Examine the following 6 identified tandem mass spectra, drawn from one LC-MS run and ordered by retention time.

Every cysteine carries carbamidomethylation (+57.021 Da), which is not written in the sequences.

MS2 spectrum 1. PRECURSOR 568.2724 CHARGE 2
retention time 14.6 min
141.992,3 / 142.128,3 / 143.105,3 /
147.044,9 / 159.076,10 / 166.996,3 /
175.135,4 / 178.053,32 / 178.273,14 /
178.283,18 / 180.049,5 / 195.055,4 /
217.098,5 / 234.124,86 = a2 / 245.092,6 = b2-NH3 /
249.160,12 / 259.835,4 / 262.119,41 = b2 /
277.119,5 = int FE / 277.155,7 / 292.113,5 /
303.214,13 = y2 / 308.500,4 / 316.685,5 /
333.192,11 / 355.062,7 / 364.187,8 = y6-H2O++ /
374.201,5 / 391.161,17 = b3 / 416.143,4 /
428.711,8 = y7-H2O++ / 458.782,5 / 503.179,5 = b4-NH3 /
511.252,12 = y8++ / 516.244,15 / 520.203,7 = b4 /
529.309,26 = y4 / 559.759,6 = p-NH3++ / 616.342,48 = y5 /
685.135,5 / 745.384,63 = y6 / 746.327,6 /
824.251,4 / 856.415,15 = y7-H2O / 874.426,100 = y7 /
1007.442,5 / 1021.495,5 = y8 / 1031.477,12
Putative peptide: NFEESPERK, 99%
Chemical formula: C48H74N14O18 | Cleavages seen: 6 of 8 | Stretches of unproven order: P6-E7, R8-K9

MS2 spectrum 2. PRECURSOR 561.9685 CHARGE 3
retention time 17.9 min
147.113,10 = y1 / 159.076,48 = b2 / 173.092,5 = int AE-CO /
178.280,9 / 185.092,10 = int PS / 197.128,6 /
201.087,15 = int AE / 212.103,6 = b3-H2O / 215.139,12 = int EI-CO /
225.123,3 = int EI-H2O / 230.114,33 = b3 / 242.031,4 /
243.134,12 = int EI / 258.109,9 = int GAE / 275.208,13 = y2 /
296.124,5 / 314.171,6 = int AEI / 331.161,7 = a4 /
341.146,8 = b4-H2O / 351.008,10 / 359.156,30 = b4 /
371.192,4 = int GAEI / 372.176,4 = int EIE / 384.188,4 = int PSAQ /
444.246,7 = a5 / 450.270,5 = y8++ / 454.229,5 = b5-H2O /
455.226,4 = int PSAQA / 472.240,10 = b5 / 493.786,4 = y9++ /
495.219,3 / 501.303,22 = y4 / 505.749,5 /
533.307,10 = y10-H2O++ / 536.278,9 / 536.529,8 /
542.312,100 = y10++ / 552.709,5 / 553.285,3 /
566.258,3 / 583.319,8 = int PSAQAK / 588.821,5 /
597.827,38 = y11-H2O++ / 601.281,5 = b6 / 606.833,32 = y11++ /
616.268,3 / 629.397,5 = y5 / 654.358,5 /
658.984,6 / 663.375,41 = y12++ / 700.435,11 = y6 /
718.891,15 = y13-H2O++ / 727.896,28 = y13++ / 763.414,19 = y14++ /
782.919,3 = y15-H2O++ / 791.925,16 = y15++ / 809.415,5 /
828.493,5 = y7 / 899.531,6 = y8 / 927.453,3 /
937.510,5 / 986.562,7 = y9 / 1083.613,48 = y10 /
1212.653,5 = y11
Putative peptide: TGAEIEPSAQAKPEKK, 99%
Chemical formula: C72H122N20O26 | Cleavages seen: 14 of 15 | Source protein: G-protein coupled receptor-associated sorting protein 2 (GPRASP2, Q96D09) | Position in protein: 2-17 | Stretches of unproven order: P13-E14

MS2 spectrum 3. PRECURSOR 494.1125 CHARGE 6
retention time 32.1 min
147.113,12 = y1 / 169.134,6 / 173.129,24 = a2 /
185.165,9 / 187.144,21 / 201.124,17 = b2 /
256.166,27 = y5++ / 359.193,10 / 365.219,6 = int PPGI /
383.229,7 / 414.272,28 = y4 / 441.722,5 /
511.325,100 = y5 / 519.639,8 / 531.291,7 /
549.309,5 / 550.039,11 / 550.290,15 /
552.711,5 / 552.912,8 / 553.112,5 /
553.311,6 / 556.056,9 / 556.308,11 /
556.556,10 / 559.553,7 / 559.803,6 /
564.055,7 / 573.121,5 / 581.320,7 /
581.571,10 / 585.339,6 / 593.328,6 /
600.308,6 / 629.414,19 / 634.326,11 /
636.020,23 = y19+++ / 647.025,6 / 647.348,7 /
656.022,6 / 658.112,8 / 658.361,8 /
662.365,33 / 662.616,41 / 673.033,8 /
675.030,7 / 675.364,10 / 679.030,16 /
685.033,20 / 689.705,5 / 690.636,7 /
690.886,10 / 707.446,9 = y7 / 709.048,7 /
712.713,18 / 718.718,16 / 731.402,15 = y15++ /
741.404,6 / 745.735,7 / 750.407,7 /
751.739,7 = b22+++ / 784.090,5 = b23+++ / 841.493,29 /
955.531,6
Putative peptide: VTLTRGGLQQPPHLPAGPHAHSPVPPGIK, 90%
Chemical formula: C134H215N41O35 | Cleavages seen: 8 of 28 | Source protein: RNA-binding protein 33 (RBM33, Q96EV2) | Position in protein: 1024-1052 | Stretches of unproven order: V1-T2, L3-Q10, P11-L14, P15-S22, P26-I28

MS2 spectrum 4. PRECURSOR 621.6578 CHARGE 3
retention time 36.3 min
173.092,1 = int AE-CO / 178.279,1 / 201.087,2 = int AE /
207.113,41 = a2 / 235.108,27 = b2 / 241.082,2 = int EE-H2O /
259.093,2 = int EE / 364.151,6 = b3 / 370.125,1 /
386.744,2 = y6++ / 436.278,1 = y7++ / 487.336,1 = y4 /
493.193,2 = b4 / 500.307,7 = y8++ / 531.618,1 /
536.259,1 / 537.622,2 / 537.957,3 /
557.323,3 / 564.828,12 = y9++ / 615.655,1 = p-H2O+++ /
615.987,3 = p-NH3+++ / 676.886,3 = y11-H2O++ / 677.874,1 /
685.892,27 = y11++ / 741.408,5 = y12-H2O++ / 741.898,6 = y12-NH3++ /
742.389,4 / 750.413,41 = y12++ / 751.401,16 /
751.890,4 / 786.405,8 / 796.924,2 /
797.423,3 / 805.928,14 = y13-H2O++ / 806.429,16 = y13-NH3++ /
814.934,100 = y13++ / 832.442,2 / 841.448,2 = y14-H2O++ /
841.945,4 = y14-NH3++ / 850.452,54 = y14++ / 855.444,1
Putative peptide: YAEEELEQVREALRK, 99%
Chemical formula: C80H131N23O28 | Cleavages seen: 9 of 14 | Stretches of unproven order: E5-L6, R10-E11, A12-K15

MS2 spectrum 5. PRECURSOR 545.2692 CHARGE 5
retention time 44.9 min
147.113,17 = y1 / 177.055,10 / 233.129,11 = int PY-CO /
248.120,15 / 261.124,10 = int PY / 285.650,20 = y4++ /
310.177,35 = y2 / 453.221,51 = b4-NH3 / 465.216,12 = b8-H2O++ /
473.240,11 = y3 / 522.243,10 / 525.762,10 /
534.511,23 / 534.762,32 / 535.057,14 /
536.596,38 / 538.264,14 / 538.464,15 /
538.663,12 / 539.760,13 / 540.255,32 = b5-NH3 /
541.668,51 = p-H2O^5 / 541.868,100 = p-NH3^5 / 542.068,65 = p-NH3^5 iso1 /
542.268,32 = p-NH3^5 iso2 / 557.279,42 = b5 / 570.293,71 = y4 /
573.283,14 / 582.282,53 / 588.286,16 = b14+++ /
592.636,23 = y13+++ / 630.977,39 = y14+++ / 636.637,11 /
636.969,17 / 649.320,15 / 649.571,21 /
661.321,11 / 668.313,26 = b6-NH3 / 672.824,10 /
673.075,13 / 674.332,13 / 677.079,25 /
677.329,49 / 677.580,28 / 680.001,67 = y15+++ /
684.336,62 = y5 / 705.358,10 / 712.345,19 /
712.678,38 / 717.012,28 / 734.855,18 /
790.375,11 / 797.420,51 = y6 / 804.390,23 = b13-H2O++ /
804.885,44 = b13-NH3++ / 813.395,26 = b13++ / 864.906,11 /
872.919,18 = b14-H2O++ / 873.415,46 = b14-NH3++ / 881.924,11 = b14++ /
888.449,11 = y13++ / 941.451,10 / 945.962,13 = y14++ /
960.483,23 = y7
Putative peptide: QARNSQFDFLRFDHYLNPYYK, 99%
Chemical formula: C127H176N34O34 | Cleavages seen: 12 of 20 | Stretches of unproven order: Q1-S5, F9-D13

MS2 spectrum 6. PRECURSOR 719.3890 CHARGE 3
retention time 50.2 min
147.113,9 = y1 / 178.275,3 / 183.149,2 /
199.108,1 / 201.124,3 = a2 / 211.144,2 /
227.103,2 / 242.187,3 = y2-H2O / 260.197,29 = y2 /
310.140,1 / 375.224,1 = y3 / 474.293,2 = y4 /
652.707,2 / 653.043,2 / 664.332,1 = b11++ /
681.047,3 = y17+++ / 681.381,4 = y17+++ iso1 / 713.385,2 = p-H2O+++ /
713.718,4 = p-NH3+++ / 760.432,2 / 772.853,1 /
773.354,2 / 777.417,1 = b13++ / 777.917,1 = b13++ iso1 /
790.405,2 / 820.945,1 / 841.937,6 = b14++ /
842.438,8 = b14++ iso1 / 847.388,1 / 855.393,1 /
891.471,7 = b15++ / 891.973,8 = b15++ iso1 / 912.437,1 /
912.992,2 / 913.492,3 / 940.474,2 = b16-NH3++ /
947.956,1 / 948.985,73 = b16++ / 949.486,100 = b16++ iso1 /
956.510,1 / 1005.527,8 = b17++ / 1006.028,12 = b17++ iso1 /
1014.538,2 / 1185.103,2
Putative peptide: DIQRFFSGYGRLLEVDLK, 90%
Chemical formula: C99H154N26O28 | Cleavages seen: 7 of 17 | Source protein: Serine/arginine-rich splicing factor 6 (SRSF6, Q13247) | Position in protein: 17-34 | Stretches of unproven order: I2-R11

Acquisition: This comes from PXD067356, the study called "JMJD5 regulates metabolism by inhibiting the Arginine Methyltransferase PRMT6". Organisms in this study: Homo sapiens and Mus musculus. The sample was digested using trypsin. MS instrument: Orbitrap Fusion Lumos | fragmentation: HCD.